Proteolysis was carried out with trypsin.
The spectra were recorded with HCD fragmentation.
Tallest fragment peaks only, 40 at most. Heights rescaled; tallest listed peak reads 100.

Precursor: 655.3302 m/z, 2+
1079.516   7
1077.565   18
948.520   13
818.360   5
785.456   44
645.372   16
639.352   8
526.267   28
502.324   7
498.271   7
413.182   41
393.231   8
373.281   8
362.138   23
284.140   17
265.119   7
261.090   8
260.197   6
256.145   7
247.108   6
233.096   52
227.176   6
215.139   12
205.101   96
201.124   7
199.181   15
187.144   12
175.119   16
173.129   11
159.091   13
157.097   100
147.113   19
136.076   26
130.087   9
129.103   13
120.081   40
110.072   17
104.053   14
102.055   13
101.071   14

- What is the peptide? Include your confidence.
  TMEYPWEIIK (0.99)

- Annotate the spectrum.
  147.113 = y1, 260.197 = y2, 373.281 = y3, 502.324 = y4, 785.456 = y6, 393.231 = y6(2+), 948.520 = y7, 1077.565 = y8, 233.096 = b2, 362.138 = b3, 129.103 = y1-18, 130.087 = y1-17, 205.101 = a2, 199.181 = int(II-28), 227.176 = int(II), 256.145 = int(PW-28), 261.090 = int(ME), 284.140 = int(PW), 413.182 = int(PWE), 526.267 = int(PWEI), 639.352 = int(PWEII), 102.055 = immonium E, 104.053 = immonium M, 136.076 = immonium Y, 159.091 = immonium W